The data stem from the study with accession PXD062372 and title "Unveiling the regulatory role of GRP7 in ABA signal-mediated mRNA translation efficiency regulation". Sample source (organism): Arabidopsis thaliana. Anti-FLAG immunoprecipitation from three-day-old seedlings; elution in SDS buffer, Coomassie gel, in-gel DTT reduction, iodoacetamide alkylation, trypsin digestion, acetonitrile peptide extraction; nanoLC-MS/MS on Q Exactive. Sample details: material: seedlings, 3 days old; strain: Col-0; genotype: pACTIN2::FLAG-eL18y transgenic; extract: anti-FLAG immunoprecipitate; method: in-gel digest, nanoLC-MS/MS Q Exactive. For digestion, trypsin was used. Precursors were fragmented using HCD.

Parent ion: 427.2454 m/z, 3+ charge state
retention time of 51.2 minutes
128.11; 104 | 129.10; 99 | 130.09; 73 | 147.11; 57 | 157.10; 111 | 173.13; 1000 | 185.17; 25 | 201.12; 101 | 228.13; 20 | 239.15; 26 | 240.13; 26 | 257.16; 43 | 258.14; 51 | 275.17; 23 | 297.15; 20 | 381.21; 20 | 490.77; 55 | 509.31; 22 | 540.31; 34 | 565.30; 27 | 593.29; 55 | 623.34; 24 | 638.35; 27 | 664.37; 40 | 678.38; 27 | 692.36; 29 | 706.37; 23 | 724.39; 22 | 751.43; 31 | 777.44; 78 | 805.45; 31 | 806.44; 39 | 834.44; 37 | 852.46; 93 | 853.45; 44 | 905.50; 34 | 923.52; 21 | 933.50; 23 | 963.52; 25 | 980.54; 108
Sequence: SIVGATLEVIQK plus a sodium ion in place of a proton (+21.982 Da), site not determined
Match confidence: probable, 90%
Close rivals: none
Observed mass: 1278.714 Da
Peak identities: y1 +K at 147.11, y2 +Q at 275.17, y5 +E(na)VI at 638.35, y6 +L at 751.43, y8 +AT at 923.52, y9 +G at 980.54, y9++ at 490.77, y10++ +V at 540.31, b2 +SI at 201.12, y1-H2O at 129.10, y1-NH3 at 130.09, y2-H2O at 257.16, y2-NH3 at 258.14, y8-H2O at 905.50, y9-NH3 at 963.52, a2 at 173.13, internal-VG at 157.10, internal-VGA at 228.13